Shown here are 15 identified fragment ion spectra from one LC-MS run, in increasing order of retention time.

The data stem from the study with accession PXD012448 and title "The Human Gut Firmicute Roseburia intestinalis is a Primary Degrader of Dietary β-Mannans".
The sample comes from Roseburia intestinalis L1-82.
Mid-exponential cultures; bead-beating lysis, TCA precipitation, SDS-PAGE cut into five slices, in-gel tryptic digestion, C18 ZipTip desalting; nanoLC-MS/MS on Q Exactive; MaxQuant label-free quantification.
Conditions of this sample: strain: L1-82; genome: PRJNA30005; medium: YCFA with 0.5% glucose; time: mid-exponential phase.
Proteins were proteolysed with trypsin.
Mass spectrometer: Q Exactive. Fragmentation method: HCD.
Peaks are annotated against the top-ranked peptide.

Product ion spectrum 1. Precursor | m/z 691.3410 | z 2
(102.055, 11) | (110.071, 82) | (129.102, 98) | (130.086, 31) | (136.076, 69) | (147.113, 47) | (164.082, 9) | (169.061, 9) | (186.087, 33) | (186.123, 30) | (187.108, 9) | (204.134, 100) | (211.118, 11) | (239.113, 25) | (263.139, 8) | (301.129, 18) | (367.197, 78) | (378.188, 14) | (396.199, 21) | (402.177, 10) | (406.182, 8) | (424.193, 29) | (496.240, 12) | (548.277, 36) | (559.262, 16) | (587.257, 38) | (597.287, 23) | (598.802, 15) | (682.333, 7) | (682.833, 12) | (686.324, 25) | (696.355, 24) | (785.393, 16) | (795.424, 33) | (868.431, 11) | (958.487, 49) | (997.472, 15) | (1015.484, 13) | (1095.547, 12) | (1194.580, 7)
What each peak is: 102.055 -> Imm-E, 110.071 -> Imm-H, 129.102 -> y1-H2O, 130.086 -> y1-NH3, 136.076 -> Imm-Y, 147.113 -> y1, 169.061 -> b2-NH3, 186.087 -> b2, 186.123 -> y2-H2O, 187.108 -> y2-NH3, 204.134 -> y2, 211.118 -> int(TH-CO), 239.113 -> int(TH), 263.139 -> int(YV), 301.129 -> int(HY), 367.197 -> y3, 396.199 -> a4, 402.177 -> int(THY), 406.182 -> b4-H2O, 424.193 -> b4, 496.240 -> y4, 548.277 -> y9++, 559.262 -> a5, 587.257 -> b5, 597.287 -> y5, 598.802 -> y10++, 682.333 -> parent-H2O++, 682.833 -> parent-NH3++, 686.324 -> b6, 696.355 -> y6, 785.393 -> b7, 795.424 -> y7, 868.431 -> b8-H2O, 958.487 -> y8, 997.472 -> b9-H2O, 1015.484 -> b9, 1095.547 -> y9
Interpretation: ANTHYVVTEYGK 99%
Monoisotopic mass: 1380.6674 Da
Bonds covered: 10 of 11

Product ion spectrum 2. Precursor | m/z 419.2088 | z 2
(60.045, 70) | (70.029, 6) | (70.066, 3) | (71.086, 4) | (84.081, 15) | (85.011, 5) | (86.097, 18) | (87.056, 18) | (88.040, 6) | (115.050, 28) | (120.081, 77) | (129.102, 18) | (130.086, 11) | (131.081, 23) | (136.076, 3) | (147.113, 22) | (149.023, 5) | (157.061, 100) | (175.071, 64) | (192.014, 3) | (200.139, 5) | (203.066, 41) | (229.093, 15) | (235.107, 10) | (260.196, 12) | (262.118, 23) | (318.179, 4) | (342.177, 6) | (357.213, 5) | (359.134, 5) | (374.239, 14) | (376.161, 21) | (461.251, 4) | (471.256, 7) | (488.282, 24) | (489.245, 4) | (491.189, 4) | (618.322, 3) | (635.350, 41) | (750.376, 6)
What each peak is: 60.045 -> a1, 84.081 -> Imm-K-NH3, 86.097 -> Imm-L/I, 87.056 -> Imm-N, 88.040 -> Imm-D, 120.081 -> Imm-F, 129.102 -> y1-H2O, 130.086 -> y1-NH3, 147.113 -> y1, 175.071 -> a2, 203.066 -> b2, 229.093 -> int(NN), 260.196 -> y2, 262.118 -> int(FN), 318.179 -> y5++, 342.177 -> int(NNL), 357.213 -> y3-NH3, 374.239 -> y3, 376.161 -> int(FNN), 471.256 -> y4-NH3, 488.282 -> y4, 489.245 -> int(FNNL), 491.189 -> int(DFNN), 618.322 -> y5-NH3, 635.350 -> y5, 750.376 -> y6
Interpretation: SDFNNLK 99%
Monoisotopic mass: 836.4028 Da
Bonds covered: 6 of 6
Protein match: short-chain-enoyl-CoA hydratase (crt, C7G753)
Taxon: Roseburia intestinalis

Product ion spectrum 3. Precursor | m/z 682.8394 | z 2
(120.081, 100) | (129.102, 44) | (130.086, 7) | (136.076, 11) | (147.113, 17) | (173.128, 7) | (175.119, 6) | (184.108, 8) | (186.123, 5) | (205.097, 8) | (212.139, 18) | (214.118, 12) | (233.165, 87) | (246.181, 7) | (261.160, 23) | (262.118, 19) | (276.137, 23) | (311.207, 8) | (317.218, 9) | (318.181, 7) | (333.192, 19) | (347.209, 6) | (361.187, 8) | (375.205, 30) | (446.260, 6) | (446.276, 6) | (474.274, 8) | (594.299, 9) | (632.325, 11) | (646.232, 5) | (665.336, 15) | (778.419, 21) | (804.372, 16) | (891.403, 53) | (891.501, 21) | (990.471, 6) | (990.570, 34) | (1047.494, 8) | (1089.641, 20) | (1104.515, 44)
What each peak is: 120.081 -> Imm-F, 129.102 -> y1-H2O, 130.086 -> y1-NH3, 147.113 -> y1, 205.097 -> int(FG), 214.118 -> int(GGV), 233.165 -> a2, 246.181 -> y2, 261.160 -> b2, 262.118 -> int(FGG), 317.218 -> y3, 318.181 -> b3, 347.209 -> a4, 361.187 -> int(FGGV), 375.205 -> b4, 446.260 -> y4, 446.276 -> a5, 474.274 -> b5, 632.325 -> y6, 804.372 -> y8, 891.403 -> y9, 990.471 -> y10, 1047.494 -> y11, 1104.515 -> y12
Interpretation: LFGGVSGDADEAVK 99%
Monoisotopic mass: 1363.6620 Da
Bonds covered: 10 of 13
Protein match: Dinitrogenase iron-molybdenum cofactor (RIL182_00263, C7G9W7)
Taxon: Roseburia intestinalis
Another precursor seems to contribute: M(ox)KVVILAGGFGTR (2+), giving 175.119 -> y1, 276.137 -> b2, 594.299 -> y6, 665.336 -> y7, 778.419 -> y8, 891.501 -> y9, 990.570 -> y10, 1089.641 -> y11

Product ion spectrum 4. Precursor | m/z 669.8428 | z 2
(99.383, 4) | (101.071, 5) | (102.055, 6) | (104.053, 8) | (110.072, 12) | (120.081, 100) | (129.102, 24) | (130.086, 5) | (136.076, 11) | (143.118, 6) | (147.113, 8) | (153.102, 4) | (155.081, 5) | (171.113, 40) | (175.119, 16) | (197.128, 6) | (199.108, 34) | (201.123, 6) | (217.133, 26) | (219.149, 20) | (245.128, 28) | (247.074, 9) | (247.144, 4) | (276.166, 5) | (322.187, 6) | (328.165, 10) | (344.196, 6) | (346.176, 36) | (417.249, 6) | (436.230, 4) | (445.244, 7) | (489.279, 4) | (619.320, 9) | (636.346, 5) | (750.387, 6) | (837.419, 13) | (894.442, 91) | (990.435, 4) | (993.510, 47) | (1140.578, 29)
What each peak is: 120.081 -> Imm-F, 171.113 -> a2, 175.119 -> y1, 199.108 -> b2, 201.123 -> int(VT), 217.133 -> int(PF-CO), 219.149 -> int(FV-CO), 245.128 -> int(PF), 247.144 -> int(FV), 276.166 -> y2, 328.165 -> b3-H2O, 344.196 -> int(PFV), 346.176 -> b3, 417.249 -> a4, 445.244 -> b4, 489.279 -> y4, 619.320 -> y11++, 636.346 -> y5, 750.387 -> y6, 837.419 -> y7, 894.442 -> y8, 993.510 -> y9, 1140.578 -> y10
Interpretation: TPFVGSNFNVTR 99%
Monoisotopic mass: 1337.6728 Da
Bonds covered: 10 of 11

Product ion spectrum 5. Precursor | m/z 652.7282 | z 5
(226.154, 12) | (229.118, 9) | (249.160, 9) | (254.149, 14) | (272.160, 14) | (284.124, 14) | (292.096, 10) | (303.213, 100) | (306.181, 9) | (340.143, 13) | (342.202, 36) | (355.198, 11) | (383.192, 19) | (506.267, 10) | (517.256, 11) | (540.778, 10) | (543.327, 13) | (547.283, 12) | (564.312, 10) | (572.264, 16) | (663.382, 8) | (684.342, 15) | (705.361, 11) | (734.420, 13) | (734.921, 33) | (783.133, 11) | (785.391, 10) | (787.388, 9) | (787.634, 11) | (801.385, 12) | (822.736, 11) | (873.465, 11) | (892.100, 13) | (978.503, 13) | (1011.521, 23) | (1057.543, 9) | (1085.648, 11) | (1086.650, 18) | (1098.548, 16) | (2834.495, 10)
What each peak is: 254.149 -> b3-H2O, 272.160 -> b3, 303.213 -> y2, 340.143 -> int(AMH), 547.283 -> y4, 684.342 -> y5, 705.361 -> y18+++, 785.391 -> y6, 978.503 -> y16++, 1057.543 -> y18++
Interpretation: LGTLAMHAGYMSASEVDRVIIMQTHEDKR 90%
Monoisotopic mass: 3258.5948 Da
Bonds covered: 7 of 28
Protein match: Chemotaxis phosphatase CheX-like domain-containing protein (RIL182_02084, C7GDG5)
Taxon: Roseburia intestinalis

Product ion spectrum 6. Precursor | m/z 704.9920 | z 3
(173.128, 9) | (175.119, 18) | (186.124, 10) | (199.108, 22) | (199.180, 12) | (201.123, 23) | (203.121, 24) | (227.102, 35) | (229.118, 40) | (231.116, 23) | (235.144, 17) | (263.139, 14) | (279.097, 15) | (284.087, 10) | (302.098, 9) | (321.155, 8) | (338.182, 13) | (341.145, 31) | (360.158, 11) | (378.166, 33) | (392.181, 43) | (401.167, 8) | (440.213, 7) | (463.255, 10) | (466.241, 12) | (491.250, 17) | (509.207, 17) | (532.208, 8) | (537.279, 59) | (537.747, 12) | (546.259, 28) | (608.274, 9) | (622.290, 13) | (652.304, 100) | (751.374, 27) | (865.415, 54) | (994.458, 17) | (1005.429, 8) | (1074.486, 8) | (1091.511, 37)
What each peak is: 175.119 -> y1, 199.108 -> int(PE-CO), 201.123 -> a2, 203.121 -> int(VM-CO), 227.102 -> int(PE), 229.118 -> b2, 231.116 -> int(VM), 235.144 -> int(YV-CO), 263.139 -> int(YV), 279.097 -> int(DY), 284.087 -> int(EGD-H2O), 302.098 -> int(EGD), 321.155 -> y2-NH3, 338.182 -> y2, 341.145 -> int(PEN), 360.158 -> int(MVE), 378.166 -> int(DYV), 392.181 -> b3, 401.167 -> int(VEGD), 440.213 -> int(PENV), 463.255 -> a4, 466.241 -> y3, 491.250 -> b4, 509.207 -> int(DYVM), 537.279 -> y4, 537.747 -> y9-NH3++, 546.259 -> y9++, 622.290 -> b5, 652.304 -> y5, 751.374 -> y6, 865.415 -> y7, 994.458 -> y8, 1074.486 -> y9-NH3, 1091.511 -> y9
Interpretation: IDYVMVEGDPENVDAQYR 99%
Monoisotopic mass: 2111.9470 Da
Bonds covered: 13 of 17
Protein match: D-galactose/methyl-galactoside binding periplasmic protein MglB (mglB_1, C7G6J4)
Taxon: Roseburia intestinalis

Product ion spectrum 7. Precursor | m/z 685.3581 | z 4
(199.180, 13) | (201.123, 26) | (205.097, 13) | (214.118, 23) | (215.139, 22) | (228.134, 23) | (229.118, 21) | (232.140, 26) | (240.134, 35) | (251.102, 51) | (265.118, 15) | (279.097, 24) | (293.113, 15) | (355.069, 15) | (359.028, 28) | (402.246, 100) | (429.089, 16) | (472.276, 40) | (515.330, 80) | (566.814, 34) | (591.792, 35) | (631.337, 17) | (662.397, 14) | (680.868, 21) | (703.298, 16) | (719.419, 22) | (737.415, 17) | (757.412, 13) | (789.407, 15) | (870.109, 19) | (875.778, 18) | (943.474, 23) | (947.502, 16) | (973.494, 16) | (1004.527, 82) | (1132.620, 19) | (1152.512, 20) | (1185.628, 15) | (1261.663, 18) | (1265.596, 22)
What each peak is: 201.123 -> int(VE-CO), 205.097 -> int(GF), 228.134 -> int(GIG), 229.118 -> int(VE), 232.140 -> y2, 265.118 -> int(EY-CO), 293.113 -> int(EY), 402.246 -> y4, 515.330 -> y5, 566.814 -> y11++, 631.337 -> y12++, 662.397 -> y6, 680.868 -> y13++, 719.419 -> y7, 737.415 -> y14++, 789.407 -> y21+++, 875.778 -> y24+++, 947.502 -> y9, 973.494 -> b9, 1004.527 -> y10, 1132.620 -> y11, 1261.663 -> y12, 1265.596 -> b11
Interpretation: LGTTSDRIEYEIVEKGNNGFLGIGR 99%
Monoisotopic mass: 2737.4035 Da
Bonds covered: 14 of 24
Protein match: RNA-binding protein KhpB (khpB, C7GCL1)
Taxon: Roseburia intestinalis

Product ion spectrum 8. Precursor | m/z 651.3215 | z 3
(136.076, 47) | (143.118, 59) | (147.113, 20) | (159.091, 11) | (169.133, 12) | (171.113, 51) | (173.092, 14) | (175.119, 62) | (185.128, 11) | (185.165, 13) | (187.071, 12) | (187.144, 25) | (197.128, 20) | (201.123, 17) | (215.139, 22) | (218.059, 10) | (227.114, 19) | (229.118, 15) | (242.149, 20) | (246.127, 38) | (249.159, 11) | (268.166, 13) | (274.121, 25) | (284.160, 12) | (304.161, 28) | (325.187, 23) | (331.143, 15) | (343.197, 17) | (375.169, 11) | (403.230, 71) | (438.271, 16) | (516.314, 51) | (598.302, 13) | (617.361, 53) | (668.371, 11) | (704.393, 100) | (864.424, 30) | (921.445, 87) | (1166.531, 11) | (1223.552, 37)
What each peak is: 143.118 -> a2, 171.113 -> b2, 173.092 -> int(AT), 175.119 -> y1, 185.128 -> int(LA), 187.144 -> int(TL-CO), 197.128 -> int(TL-H2O), 201.123 -> int(VE-CO), 215.139 -> int(TL), 218.059 -> int(GC(cam)), 229.118 -> int(VE), 242.149 -> b3, 246.127 -> int(LC(cam)-CO), 274.121 -> int(LC(cam)), 304.161 -> y2, 325.187 -> b4-H2O, 331.143 -> int(C(cam)IG), 343.197 -> b4, 375.169 -> int(TLC(cam)), 403.230 -> y3, 438.271 -> b5-H2O, 516.314 -> y4, 598.302 -> b6-H2O, 617.361 -> y5, 704.393 -> y6, 864.424 -> y7, 921.445 -> y8, 1166.531 -> y11, 1223.552 -> y12
Interpretation: GLATLC(cam)IGGGMGC(cam)STIVER 99%
Monoisotopic mass: 1950.9325 Da
Bonds covered: 13 of 18

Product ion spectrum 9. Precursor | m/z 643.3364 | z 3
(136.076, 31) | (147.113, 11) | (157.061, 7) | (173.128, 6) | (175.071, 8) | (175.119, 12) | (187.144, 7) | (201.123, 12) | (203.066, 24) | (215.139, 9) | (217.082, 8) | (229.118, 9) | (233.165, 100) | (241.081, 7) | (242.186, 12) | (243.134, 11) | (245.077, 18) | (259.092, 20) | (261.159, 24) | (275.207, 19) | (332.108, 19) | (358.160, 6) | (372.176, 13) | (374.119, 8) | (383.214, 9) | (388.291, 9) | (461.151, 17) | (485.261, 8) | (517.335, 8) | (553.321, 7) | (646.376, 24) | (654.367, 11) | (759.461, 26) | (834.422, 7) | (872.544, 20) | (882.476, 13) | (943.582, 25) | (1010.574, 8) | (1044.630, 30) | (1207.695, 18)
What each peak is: 136.076 -> Imm-Y, 147.113 -> y1, 173.128 -> int(LS-CO), 175.071 -> int(SD-CO), 201.123 -> int(LS), 203.066 -> int(SD), 215.139 -> int(IE-CO), 217.082 -> int(DE-CO), 233.165 -> a2, 241.081 -> int(EE-H2O), 243.134 -> int(IE), 245.077 -> int(DE), 259.092 -> int(EE), 261.159 -> b2, 275.207 -> y2, 332.108 -> int(SDE), 372.176 -> int(IEE), 374.119 -> int(DEE), 388.291 -> y3, 461.151 -> int(SDEE), 485.261 -> int(LIEE), 517.335 -> y4, 646.376 -> y5, 759.461 -> y6, 834.422 -> y14++, 872.544 -> y7, 943.582 -> y8, 1044.630 -> y9, 1207.695 -> y10
Interpretation: FLSDEEYTALIEEIKK 99%
Monoisotopic mass: 1926.9826 Da
Bonds covered: 11 of 15
Protein match: Histidine triad domain protein (RIL182_00960, C7G666)
Taxon: Roseburia intestinalis
Another precursor seems to contribute: IKFLNQVIDELELKDITAVHAR (4+), giving 175.119 -> y1, 242.186 -> b2, 383.214 -> y3, 553.321 -> y5, 654.367 -> y6, 882.476 -> y8, 1010.574 -> y9

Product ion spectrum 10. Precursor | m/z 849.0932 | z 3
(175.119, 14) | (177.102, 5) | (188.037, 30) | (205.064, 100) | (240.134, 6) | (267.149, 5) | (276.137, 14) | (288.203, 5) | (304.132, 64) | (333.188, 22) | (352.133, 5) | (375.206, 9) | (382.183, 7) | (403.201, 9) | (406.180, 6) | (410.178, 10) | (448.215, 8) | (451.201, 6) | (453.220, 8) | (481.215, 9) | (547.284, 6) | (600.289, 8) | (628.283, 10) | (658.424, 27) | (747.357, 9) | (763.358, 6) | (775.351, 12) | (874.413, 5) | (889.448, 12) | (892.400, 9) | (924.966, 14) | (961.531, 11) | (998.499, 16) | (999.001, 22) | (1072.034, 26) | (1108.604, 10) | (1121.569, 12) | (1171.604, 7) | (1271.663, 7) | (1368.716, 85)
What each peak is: 175.119 -> y1, 205.064 -> b2, 240.134 -> b3-CH4SO, 276.137 -> a3, 288.203 -> y2, 304.132 -> b3, 375.206 -> a4, 403.201 -> b4, 658.424 -> y6, 889.448 -> y17++, 924.966 -> y18++, 961.531 -> y9, 998.499 -> y19++, 999.001 -> y19++ isotope, 1072.034 -> y20++, 1108.604 -> y10, 1121.569 -> y21++, 1271.663 -> y11, 1368.716 -> y12
Interpretation: GM(ox)VVFFAGGTGHPYFSTDTGIVLR 99%
Monoisotopic mass: 2544.2471 Da
Bonds covered: 13 of 23
Protein match: Uridylate kinase (pyrH, C7GFX5)
Taxon: Roseburia intestinalis
Another precursor seems to contribute: STNTAFAELADGEETIETDVDTGR (3+), giving 333.188 -> y3, 448.215 -> y4, 547.284 -> y5, 763.358 -> y7, 892.400 -> y8

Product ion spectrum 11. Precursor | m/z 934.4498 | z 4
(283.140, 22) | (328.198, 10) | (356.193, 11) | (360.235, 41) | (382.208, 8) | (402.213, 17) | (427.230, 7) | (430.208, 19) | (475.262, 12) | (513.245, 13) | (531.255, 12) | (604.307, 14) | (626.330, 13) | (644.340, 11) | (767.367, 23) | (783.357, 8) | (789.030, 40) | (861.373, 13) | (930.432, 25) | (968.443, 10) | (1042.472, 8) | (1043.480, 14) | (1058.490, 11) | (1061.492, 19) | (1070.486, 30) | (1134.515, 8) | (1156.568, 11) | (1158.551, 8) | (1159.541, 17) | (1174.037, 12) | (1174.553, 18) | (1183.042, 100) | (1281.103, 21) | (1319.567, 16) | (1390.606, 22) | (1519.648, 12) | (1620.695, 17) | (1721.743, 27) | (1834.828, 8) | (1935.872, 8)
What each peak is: 283.140 -> int(PQG), 328.198 -> a4, 356.193 -> b4, 360.235 -> y3, 382.208 -> int(VPQG), 427.230 -> b5, 430.208 -> int(PQGF), 475.262 -> y4, 531.255 -> int(PQGFT), 604.307 -> y5, 626.330 -> int(PVPQGF), 644.340 -> int(PQGFTI), 767.367 -> y6, 789.030 -> y20+++, 861.373 -> y14++, 930.432 -> y7, 968.443 -> y16++, 1043.480 -> b11-H2O, 1058.490 -> y8, 1061.492 -> b11, 1070.486 -> y18++, 1134.515 -> y19++, 1156.568 -> b12-H2O, 1159.541 -> y9, 1174.037 -> y20-H2O++, 1183.042 -> y20++, 1281.103 -> y22++, 1319.567 -> y10, 1390.606 -> y11, 1519.648 -> y12, 1620.695 -> y13, 1721.743 -> y14, 1834.828 -> y15, 1935.872 -> y16
Interpretation: GANLAEM(ox)TSIGLPVPQGFTITTEAC(cam)TQYYEDGRK 99%
Monoisotopic mass: 3733.7604 Da
Bonds covered: 21 of 33

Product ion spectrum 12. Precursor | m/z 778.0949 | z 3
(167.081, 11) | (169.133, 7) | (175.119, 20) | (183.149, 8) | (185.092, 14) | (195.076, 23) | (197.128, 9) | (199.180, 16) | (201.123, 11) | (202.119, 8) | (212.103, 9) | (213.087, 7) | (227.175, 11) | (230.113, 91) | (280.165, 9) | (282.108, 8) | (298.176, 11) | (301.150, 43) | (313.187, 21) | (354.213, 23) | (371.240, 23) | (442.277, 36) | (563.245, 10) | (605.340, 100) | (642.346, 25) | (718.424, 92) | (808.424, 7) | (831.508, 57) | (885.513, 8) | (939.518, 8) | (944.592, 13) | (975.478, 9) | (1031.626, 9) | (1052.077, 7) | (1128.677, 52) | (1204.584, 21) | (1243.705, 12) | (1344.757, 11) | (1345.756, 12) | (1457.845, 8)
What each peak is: 167.081 -> int(PS-H2O), 169.133 -> int(PV-CO), 175.119 -> y1, 185.092 -> int(PS), 197.128 -> int(PV), 199.180 -> int(LI-CO), 201.123 -> int(SL), 202.119 -> a2, 212.103 -> b2-H2O, 213.087 -> b2-NH3, 227.175 -> int(LI), 230.113 -> b2, 280.165 -> int(PSL-H2O), 298.176 -> int(PSL), 301.150 -> b3, 313.187 -> int(PSK), 354.213 -> y3-NH3, 371.240 -> y3, 442.277 -> y4, 563.245 -> b5, 605.340 -> y5, 642.346 -> int(PSKLTD), 718.424 -> y6, 831.508 -> y7, 885.513 -> y16++, 944.592 -> y8, 1031.626 -> y9, 1052.077 -> y19++, 1128.677 -> y10, 1204.584 -> b11, 1243.705 -> y11, 1344.757 -> y12, 1345.756 -> y12 isotope, 1457.845 -> y13
Interpretation: TQAFDPSKLTDPSLIIYAPVR 99%
Monoisotopic mass: 2331.2474 Da
Bonds covered: 15 of 20

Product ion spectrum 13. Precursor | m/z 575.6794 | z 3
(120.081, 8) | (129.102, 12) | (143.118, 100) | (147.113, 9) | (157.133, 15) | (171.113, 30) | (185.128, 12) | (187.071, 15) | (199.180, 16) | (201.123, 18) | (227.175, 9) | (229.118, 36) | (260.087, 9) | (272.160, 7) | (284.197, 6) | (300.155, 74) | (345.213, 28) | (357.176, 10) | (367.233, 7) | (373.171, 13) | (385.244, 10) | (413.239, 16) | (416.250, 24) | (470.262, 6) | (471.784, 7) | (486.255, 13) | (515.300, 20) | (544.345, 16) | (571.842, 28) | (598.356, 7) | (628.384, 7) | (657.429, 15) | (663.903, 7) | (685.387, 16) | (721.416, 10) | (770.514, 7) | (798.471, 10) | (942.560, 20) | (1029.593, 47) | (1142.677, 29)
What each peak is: 129.102 -> y1-H2O, 143.118 -> a2, 147.113 -> y1, 157.133 -> int(AI-CO), 171.113 -> b2, 185.128 -> int(AI), 187.071 -> int(DA), 199.180 -> int(II-CO), 201.123 -> int(LS), 227.175 -> int(II), 229.118 -> int(ID), 260.087 -> int(SGD), 284.197 -> b3, 300.155 -> int(IDA), 345.213 -> y3, 373.171 -> int(LSGD), 385.244 -> int(AILS), 413.239 -> int(IIDA), 416.250 -> y4, 470.262 -> b5, 471.784 -> y9++, 515.300 -> y10++, 544.345 -> y5, 571.842 -> y11++, 628.384 -> y12++, 657.429 -> y6, 663.903 -> y13++, 721.416 -> y14++, 770.514 -> y7, 942.560 -> y9, 1029.593 -> y10, 1142.677 -> y11
Interpretation: GIIDAILSGDILKAPTK 99%
Monoisotopic mass: 1724.0084 Da
Bonds covered: 13 of 16
Protein match: Phosphoenolpyruvate carboxykinase (ATP) (pckA, C7GDF5)
Taxon: Roseburia intestinalis

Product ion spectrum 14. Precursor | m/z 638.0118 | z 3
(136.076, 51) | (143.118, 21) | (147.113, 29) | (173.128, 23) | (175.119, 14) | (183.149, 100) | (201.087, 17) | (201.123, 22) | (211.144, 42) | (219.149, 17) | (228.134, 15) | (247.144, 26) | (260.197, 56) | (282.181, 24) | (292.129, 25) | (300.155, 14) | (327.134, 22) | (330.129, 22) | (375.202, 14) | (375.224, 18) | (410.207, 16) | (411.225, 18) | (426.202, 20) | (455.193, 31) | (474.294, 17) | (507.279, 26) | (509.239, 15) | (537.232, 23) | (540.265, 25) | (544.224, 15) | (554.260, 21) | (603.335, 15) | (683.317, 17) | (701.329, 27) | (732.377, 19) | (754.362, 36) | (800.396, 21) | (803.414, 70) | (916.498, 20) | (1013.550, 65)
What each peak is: 136.076 -> Imm-Y, 147.113 -> y1, 183.149 -> int(PI-CO), 201.087 -> int(AE), 211.144 -> int(PI), 219.149 -> int(VF-CO), 247.144 -> int(VF), 260.197 -> y2, 282.181 -> int(PIA), 292.129 -> b2, 327.134 -> int(YY), 330.129 -> int(AEE), 375.224 -> y3, 410.207 -> int(YVF), 411.225 -> int(PIAE), 426.202 -> int(YYV), 455.193 -> b3, 474.294 -> y4, 507.279 -> y9++, 537.232 -> b4-NH3, 540.265 -> int(PIAEE), 554.260 -> b4, 603.335 -> y5, 683.317 -> b5-H2O, 701.329 -> b5, 732.377 -> y6, 800.396 -> b6, 803.414 -> y7, 916.498 -> y8, 1013.550 -> y9
Interpretation: QYYVFVVPIAEEVDLK 99%
Monoisotopic mass: 1911.0030 Da
Bonds covered: 14 of 15

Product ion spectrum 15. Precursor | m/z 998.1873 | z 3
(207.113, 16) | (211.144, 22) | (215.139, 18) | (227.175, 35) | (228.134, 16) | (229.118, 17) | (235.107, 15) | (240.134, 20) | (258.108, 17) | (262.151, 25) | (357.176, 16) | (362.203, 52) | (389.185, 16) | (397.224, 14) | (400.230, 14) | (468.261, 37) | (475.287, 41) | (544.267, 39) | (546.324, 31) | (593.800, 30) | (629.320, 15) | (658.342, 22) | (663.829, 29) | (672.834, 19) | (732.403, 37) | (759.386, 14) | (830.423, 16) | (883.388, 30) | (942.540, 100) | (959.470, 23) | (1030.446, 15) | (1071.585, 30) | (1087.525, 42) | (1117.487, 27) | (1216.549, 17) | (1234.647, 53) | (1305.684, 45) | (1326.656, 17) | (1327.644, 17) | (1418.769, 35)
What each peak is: 207.113 -> int(AY-CO), 211.144 -> int(PI), 228.134 -> int(QV), 229.118 -> int(DL), 235.107 -> int(AY), 258.108 -> int(EQ), 357.176 -> int(EQV), 362.203 -> y4, 389.185 -> int(VASM), 397.224 -> int(PIW), 468.261 -> int(PIWA), 475.287 -> y5, 544.267 -> b10++, 546.324 -> y6, 593.800 -> b11++, 629.320 -> b12++, 658.342 -> b6, 663.829 -> b13-H2O++, 672.834 -> b13++, 732.403 -> y7, 759.386 -> b7, 830.423 -> b8, 942.540 -> y9, 959.470 -> b9, 1071.585 -> y10, 1087.525 -> b10, 1234.647 -> y11, 1305.684 -> y12, 1326.656 -> b13-H2O, 1327.644 -> b13-NH3, 1418.769 -> y13
Interpretation: SDLKDVTAEQVASMVIAYEPIWAIGTGK 99%
Monoisotopic mass: 2991.5263 Da
Bonds covered: 17 of 27
Protein match: Triosephosphate isomerase (tpiA, C7GDN1)
Taxon: Roseburia intestinalis